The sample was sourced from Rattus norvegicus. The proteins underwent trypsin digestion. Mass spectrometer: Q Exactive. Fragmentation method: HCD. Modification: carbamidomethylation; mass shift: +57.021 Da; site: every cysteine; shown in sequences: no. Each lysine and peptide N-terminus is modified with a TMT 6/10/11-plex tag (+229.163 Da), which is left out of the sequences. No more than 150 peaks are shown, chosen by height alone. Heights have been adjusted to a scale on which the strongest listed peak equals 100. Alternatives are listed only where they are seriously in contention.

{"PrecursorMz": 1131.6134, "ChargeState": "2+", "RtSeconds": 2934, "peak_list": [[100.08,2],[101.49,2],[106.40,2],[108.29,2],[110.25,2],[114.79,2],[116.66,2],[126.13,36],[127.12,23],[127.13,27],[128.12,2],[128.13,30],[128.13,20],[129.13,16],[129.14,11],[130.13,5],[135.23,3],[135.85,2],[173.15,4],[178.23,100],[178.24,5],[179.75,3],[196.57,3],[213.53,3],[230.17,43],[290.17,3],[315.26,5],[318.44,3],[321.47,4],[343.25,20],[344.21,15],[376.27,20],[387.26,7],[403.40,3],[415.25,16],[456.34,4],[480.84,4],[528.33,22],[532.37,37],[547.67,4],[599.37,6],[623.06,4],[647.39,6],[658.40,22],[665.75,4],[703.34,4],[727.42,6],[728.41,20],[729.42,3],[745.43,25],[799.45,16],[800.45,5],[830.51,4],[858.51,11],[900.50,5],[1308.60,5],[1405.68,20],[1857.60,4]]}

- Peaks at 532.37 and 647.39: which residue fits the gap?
  The spacing comes out at 115.02. That corresponds to aspartate (D), residue mass 115.03.

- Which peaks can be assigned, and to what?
  126.13 reporter ion, 127.12 reporter ion, 127.13 reporter ion, 128.12 reporter ion, 128.13 reporter ion, 128.13 reporter ion, 129.13 reporter ion, 129.14 reporter ion, 130.13 reporter ion, 230.17 tag ion, 344.21 b1, 376.27 y1, 387.26 a2, 415.25 b2, 528.33 b3, 532.37 y3, 599.37 b4, 647.39 y4, 728.41 b5, 729.42 b5 13C, 799.45 b6, 800.45 b6 13C, 900.50 b7

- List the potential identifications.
  NALAEATVQAAGM[+15.9949]AADGVK
Certainty: 99%

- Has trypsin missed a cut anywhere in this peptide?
  No site was missed.

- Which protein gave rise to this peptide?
  Vacuolar protein sorting 13 homolog A (Vps13a, A0A8I5ZVN0), residues 1176 to 1194 (shared; other genes: 1).

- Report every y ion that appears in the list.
  y1, y3 and y4.